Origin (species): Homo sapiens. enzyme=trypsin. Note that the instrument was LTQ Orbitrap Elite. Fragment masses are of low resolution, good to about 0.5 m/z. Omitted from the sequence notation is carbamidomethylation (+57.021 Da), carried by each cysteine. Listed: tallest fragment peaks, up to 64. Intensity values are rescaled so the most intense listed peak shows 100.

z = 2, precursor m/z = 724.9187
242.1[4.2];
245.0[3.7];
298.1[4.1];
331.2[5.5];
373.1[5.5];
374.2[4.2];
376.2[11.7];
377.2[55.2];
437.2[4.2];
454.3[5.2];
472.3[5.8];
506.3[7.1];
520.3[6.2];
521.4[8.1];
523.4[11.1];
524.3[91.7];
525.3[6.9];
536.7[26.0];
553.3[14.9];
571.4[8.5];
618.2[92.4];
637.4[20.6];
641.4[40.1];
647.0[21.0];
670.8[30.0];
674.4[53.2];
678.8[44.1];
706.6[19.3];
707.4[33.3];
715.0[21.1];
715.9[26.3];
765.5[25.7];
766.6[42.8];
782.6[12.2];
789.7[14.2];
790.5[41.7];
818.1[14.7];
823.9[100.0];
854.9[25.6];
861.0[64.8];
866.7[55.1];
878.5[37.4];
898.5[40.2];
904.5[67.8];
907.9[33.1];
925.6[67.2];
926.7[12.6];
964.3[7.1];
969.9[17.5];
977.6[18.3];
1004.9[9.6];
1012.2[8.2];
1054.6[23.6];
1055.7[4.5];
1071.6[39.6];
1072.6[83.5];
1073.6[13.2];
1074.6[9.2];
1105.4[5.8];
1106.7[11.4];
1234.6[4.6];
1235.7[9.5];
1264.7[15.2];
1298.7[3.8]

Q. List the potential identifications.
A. ALGTEVIQLFPEK(+4.03)
Match confidence: confident, 99%
Runners-up: none close

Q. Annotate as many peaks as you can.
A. {"b3": 242.1, "y3": 377.2, "b5-H2O": 454.3, "b5": 472.3, "y4-H2O": 506.3, "y4": 524.3, "y4 M+1": 525.3, "b6-H2O": 553.3, "b6": 571.4, "y5": 637.4, "precursor-H2O^2": 715.9, "y6": 765.5, "y7": 878.5, "b9": 925.6, "b9 M+1": 926.7, "y8": 977.6, "b10-H2O": 1054.6, "b10": 1072.6, "b10 M+1": 1073.6, "y9": 1106.7, "y11": 1264.7, "b12": 1298.7}

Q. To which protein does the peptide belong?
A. Apoptosis-inducing factor 1, mitochondrial (AIFM1, O95831), residues 325 to 337.

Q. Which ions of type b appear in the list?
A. b3, b5, b6, b9, b10 and b12.

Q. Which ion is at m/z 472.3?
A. m/z 472.3 is identified as b5, representing the first 5 residues (ALGTE), charge 1+.

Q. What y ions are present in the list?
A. y3, y4, y5, y6, y7, y8, y9 and y11.